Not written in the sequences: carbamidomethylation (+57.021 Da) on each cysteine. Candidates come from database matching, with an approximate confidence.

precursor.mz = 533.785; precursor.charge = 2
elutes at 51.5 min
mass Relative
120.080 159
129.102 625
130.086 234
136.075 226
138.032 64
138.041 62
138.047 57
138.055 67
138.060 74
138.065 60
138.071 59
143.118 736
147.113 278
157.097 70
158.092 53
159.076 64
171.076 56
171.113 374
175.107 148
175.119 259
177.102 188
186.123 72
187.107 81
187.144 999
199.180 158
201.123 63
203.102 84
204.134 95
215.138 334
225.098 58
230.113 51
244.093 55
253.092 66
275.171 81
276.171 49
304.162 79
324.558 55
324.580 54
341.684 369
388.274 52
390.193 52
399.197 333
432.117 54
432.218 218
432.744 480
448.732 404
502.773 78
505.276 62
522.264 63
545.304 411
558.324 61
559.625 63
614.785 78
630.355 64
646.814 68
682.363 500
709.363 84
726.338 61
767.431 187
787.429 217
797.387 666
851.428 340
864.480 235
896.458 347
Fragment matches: a(2) (143.118), y(6) (797.387), y(5) (682.363), y(4) (545.304), y(7)(2+) (448.732), b(2) (171.113), y(5)(2+) (341.684), y(7) (896.458), y(6)(2+) (399.197), y(1) (175.119), y(3) (432.218), y(2) (304.162), int. DH (253.092), b(5) (522.264), y(8)(2+) (505.276), int. DH-CO (225.098), y(1)-NH3 (158.092), y(6)-H2O(2+) (390.193)
Suggested sequence: GLVDHLQER (99%)
Modified residues: none
Share of listed intensity explained: 42%
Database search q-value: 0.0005
Observed mass: 1065.555 Da
Order taken from the database: none

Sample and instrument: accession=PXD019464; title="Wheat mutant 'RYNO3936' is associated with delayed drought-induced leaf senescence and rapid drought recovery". Species sampled: Triticum aestivum. Sample conditions: material: leaf. For digestion, trypsin was used. MS used: Orbitrap Fusion.